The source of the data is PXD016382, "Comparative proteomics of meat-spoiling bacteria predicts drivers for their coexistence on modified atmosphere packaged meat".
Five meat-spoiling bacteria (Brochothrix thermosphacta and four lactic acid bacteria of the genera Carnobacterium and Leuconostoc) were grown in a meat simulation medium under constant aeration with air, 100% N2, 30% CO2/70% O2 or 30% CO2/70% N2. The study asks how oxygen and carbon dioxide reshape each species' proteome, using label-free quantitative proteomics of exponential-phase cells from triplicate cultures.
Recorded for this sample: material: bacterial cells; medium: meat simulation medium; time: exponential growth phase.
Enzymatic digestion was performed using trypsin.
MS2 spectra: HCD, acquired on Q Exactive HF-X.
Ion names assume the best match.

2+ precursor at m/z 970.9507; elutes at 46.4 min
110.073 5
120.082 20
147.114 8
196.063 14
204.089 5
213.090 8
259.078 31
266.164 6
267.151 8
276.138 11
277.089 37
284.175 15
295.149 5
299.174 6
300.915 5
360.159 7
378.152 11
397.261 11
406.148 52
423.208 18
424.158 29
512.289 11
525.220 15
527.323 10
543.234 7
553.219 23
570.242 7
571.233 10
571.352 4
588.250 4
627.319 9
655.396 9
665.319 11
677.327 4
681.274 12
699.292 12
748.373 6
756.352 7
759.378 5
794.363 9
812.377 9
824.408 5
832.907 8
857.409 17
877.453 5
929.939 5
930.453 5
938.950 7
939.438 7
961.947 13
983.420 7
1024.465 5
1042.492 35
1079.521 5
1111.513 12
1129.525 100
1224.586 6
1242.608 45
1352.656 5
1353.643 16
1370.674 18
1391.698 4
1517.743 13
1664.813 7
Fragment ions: 147.114 y1 +K, 284.175 y2 +H, 397.261 y3 +L, 512.289 y4 +D, 627.319 y5 +D, 857.409 y7 +TE, 1042.492 y9 +GQ, 1129.525 y10 +S, 1242.608 y11 +I, 1370.674 y12 +Q, 1517.743 y13 +F, 759.378 y13^2+, 1664.813 y14 +F, 832.907 y14^2+, 277.089 b2 +EM(+15.99), 424.158 b3 +F, 571.233 b4 +F, 699.292 b5 +Q, 812.377 b6 +I, 266.164 y2-H2O, 267.151 y2-NH3, 1111.513 y10-H2O, 1352.656 y12-H2O, 1353.643 y12-NH3, 677.327 y12-NH3^2+, 213.090 b2-CH4SO, 259.078 b2-H2O, 360.159 b3-CH4SO, 406.148 b3-H2O, 553.219 b4-H2O, 681.274 b5-H2O, 748.373 b6-CH4SO, 794.363 b6-H2O, 543.234 a4, 938.950 precursor-CH4SO^2+, 961.947 precursor-H2O^2+, 276.138 int(FQ), 295.149 int(FF), 423.208 int(FFQ), 570.242 int(M(+15.99)FFQ), 110.073 immonium H, 120.082 immonium F
Leading candidate: EM(+15.99)FFQISGQTEDDLHK, 0.99
Modifications: oxidation on M2
Calculated mass: 1939.8622 Da
Precursor error: +12.7 ppm
Intensity explained: 82%
Bonds covered: 12 of 15
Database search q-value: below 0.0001